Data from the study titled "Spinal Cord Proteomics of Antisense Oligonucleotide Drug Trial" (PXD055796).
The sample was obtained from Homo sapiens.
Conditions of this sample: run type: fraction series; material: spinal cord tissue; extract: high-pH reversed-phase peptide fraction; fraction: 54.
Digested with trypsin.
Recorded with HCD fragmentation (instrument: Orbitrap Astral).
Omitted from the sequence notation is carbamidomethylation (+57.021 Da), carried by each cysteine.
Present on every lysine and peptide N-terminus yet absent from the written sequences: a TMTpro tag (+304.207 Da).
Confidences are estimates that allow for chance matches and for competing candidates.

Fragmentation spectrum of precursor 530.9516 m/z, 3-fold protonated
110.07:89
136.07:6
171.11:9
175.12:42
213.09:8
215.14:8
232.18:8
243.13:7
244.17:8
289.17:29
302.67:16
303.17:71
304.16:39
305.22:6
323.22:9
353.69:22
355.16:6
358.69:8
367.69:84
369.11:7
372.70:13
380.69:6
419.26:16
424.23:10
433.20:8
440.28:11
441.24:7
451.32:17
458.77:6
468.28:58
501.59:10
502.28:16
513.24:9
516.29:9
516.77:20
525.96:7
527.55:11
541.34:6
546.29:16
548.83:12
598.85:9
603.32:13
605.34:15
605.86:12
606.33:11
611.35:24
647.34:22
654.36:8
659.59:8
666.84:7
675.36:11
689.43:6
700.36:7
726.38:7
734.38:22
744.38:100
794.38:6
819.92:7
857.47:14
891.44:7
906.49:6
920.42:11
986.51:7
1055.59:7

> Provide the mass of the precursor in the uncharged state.
By the relation M = (m/z − 1.00728) × 3, M is 1589.833 Da.

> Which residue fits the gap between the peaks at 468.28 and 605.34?
The match is histidine (H): gap 137.06, residue mass 137.06.

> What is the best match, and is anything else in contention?
YHELPTLEER, 99%

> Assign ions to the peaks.
110.07 is imm. H, 136.07 is imm. Y, 175.12 is y1, 215.14 is internal-TL, 243.13 is internal-EL, 303.17 is b2^2, 304.16 is y2, 358.69 is b3-18^2, 367.69 is b3^2, 372.70 is y6^2, 424.23 is b4^2, 433.20 is y3, 440.28 is a1, 468.28 is b1, 546.29 is y4, 605.34 is b2, 647.34 is y5, 726.38 is y6-18, 734.38 is b3, 744.38 is y6, 857.47 is y7, 986.51 is y8

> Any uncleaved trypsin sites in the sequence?
No site was missed.

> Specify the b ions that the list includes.
b1, b2, b3 and b4.

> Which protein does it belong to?
Nectin-2 (NECTIN2, Q92692), residues 454 to 463.